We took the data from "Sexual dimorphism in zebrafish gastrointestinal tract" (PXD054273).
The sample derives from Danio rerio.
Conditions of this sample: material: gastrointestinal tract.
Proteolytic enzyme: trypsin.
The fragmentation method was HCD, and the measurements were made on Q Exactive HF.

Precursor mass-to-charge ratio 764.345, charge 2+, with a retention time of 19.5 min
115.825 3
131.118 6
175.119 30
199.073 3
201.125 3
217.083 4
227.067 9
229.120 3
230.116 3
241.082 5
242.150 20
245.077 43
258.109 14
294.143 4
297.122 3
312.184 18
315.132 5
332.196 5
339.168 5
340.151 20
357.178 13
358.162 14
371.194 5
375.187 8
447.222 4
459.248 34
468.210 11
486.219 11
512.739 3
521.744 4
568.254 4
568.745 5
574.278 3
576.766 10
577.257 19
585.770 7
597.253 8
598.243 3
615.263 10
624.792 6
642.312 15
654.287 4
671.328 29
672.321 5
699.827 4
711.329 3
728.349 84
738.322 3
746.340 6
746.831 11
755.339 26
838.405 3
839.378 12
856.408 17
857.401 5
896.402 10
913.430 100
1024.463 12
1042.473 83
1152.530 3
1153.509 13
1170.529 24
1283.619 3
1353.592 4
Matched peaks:
ion	m/z
y1	175.119
int DL-CO	201.125
a2	217.083
b2-H2O	227.067
int DL	229.120
int QE-CO	230.116
int LQ	242.150
b2	245.077
int QE	258.109
int QEG-H2O	297.122
int QEG	315.132
b3-H2O	340.151
int DLQ	357.178
b3	358.162
int LQE	371.194
y3	459.248
b4-H2O	468.210
b4	486.219
y9-H2O++	512.739
y9++	521.744
y4	574.278
y10-H2O++	576.766
y10-NH3++	577.257
y10++	585.770
b5-H2O	597.253
b5-NH3	598.243
b5	615.263
y11++	642.312
y5	671.328
y12++	699.827
y6-NH3	711.329
y6	728.349
parent-H2O++	755.339
y7-H2O	838.405
y7-NH3	839.378
y7	856.408
y8-NH3	896.402
y8	913.430
y9-H2O	1024.463
y9	1042.473
y10-H2O	1152.530
y10-NH3	1153.509
y10	1170.529
y11	1283.619
Top candidate: EDLQEGQGPDFHR (prob. 0.99)
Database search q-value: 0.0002 | From protein: UPF0462 protein C4orf33 homolog (zgc:77739, Q6P2T7) | Position in protein: 155-167 | Protein's organism: Danio rerio